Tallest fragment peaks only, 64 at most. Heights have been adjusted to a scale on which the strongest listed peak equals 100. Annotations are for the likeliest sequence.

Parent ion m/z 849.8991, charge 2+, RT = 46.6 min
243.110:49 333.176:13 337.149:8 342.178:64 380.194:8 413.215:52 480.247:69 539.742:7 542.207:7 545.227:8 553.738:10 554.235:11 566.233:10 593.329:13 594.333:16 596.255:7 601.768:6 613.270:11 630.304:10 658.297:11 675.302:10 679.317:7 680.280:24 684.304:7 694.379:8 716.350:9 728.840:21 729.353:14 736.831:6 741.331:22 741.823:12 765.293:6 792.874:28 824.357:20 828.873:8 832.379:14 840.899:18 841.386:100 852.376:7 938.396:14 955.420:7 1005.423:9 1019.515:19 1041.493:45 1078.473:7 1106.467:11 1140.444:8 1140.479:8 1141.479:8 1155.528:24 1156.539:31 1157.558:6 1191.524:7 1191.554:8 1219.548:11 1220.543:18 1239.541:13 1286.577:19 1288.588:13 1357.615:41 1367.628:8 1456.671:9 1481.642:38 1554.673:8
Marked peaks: no ion series assigned
Ranking: none found
Measured neutral mass: 1697.784 Da

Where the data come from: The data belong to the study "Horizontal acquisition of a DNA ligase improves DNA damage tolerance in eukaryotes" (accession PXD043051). Material from Adineta vaga was analysed. Conditions of this sample: material: whole animal soluble protein extract. Proteins were subjected to digestion with trypsin. The mass spectrometer was timsTOF Pro.